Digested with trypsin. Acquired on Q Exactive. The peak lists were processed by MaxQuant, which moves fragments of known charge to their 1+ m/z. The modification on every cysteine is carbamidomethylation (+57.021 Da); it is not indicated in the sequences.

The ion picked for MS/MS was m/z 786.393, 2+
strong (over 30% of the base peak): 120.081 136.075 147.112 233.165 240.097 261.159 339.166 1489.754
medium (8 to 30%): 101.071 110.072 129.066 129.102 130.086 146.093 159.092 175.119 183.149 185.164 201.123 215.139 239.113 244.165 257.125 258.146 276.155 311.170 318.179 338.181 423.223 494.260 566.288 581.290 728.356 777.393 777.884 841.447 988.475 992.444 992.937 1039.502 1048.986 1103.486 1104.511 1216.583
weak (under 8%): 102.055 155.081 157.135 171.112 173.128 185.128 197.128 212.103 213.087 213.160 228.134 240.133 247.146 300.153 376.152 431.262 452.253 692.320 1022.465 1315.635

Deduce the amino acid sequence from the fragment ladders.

Neutral mass 1570.771 Da (precursor m/z 786.393, 2+).

Reading from the C-terminal end, the y series starts at water plus a proton (19.018):
y1 147.112: +128.094 = K
y2 276.155: +129.043 = E
y3 423.223: +147.068 = F
y4 494.260: +71.037 = A
y5 581.290: +87.030 = S
y6 728.356: +147.066 = F
y7 841.447: +113.091 = L/I
y8 988.475: +147.028 = M(+15.99)
y9 1103.486: +115.011 = D
y10 1216.583: +113.097 = L/I
y11 1315.635: +99.052 = V
From: last y ion; to: whole peptide (MH+); difference: 256.14 = a gap (could be K + Q, in either order)

Partial sequence: [256.14]VLDM(ox)LFSAFEK. Any L could be I.

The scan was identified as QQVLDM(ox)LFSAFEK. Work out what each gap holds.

QQ accounts for the 256.14 gap (calc. 256.117).
Peptide mass: 1570.770 Da (calculated).

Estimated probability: 0.99
Peak identities: a(1) 101.071; immonium E 102.055; immonium F 120.081; y(1)-H2O 129.102; y(1)-NH3 130.086; y(1) 147.112; internal VL-CO 185.164; internal VL 213.160; internal QV 228.134; internal LF-CO 233.165; b(2)-H2O 239.113; b(2)-NH3 240.097; b(2) 257.125; y(2)-H2O 258.146; internal LF 261.159; y(2) 276.155; b(3)-H2O 338.181; b(3)-NH3 339.166; internal LDM(ox) 376.152; y(3) 423.223; b(4)-NH3 452.253; y(4) 494.260; b(5)-H2O 566.288; y(5) 581.290; y(6) 728.356; prec-H2O 2+ 777.393; prec-NH3 2+ 777.884; y(7) 841.447; y(8) 988.475; y(9)-CH4SO 1039.502; y(9) 1103.486; y(10) 1216.583; y(11) 1315.635